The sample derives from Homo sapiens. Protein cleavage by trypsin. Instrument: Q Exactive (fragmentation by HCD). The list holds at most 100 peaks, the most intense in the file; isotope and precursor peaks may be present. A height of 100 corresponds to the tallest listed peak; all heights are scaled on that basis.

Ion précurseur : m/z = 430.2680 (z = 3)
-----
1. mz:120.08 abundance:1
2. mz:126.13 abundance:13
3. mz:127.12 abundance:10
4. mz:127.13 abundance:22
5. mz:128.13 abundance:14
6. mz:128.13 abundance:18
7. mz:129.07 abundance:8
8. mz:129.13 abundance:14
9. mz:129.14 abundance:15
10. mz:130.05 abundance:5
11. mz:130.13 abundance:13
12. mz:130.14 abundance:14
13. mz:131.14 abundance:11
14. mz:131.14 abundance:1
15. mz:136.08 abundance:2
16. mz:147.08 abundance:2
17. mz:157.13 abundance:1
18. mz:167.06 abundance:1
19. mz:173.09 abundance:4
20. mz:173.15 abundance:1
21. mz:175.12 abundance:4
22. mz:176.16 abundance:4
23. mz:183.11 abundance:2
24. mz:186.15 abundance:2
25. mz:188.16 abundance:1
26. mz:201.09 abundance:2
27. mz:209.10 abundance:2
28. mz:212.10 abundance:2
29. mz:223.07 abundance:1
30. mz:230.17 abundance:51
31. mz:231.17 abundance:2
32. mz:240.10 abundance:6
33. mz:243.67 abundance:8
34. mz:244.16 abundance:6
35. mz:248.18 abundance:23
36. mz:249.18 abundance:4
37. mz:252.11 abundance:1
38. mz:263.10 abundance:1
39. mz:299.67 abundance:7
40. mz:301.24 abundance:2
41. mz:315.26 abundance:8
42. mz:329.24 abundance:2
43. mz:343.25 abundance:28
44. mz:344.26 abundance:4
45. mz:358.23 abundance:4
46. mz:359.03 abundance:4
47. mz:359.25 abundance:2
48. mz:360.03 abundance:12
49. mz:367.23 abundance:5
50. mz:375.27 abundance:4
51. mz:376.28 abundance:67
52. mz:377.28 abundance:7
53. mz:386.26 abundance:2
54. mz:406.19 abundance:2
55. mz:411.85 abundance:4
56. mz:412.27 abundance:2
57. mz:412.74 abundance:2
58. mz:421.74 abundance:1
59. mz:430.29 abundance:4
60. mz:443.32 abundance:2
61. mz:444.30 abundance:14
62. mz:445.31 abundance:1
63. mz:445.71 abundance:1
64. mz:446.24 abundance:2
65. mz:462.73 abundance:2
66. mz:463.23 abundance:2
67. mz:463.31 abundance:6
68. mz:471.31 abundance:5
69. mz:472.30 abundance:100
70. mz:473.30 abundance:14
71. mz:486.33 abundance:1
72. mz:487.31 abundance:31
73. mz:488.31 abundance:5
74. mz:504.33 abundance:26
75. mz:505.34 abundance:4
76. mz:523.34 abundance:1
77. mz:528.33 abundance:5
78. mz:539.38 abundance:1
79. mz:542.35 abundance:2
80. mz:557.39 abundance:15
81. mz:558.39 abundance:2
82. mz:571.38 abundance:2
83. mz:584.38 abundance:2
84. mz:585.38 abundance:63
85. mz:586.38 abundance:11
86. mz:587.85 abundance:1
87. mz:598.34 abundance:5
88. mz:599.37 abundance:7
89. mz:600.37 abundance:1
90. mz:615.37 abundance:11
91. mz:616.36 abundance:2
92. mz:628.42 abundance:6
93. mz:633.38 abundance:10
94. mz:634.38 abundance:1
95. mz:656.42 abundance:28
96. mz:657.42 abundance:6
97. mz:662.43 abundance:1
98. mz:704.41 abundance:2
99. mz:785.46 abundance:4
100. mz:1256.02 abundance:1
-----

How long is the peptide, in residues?
Number of residues: 7.

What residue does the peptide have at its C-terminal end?
K, lysine.

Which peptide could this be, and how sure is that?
{"[+229.1629]-LELAEQK[+229.1629]": "99%"}

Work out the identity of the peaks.
126.13 (reporter ion), 127.12 (reporter ion), 127.13 (reporter ion), 128.13 (reporter ion), 128.13 (reporter ion), 129.13 (reporter ion), 129.14 (reporter ion), 130.13 (reporter ion), 130.14 (reporter ion), 131.14 (reporter ion), 131.14 (reporter ion), 173.09 (internal AE-CO), 201.09 (internal AE), 230.17 (tag ion), 231.17 (tag ion+i), 244.16 (y2-NH3(2+)), 315.26 (a1), 343.25 (b1), 344.26 (b1+i), 359.25 (y1-NH3), 376.28 (y1), 377.28 (y1+i), 444.30 (a2), 445.31 (a2+i), 472.30 (b2), 473.30 (b2+i), 486.33 (y2-H2O), 487.31 (y2-NH3), 488.31 (y2-NH3+i), 504.33 (y2), 505.34 (y2+i), 557.39 (a3), 558.39 (a3+i), 585.38 (b3), 586.38 (b3+i), 615.37 (y3-H2O), 628.42 (a4), 633.38 (y3), 634.38 (y3+i), 656.42 (b4), 657.42 (b4+i), 704.41 (y4), 785.46 (b5)

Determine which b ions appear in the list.
b1, b2, b3, b4 and b5.

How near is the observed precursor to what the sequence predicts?
Expected m/z 430.2674; deviation +1.4 ppm.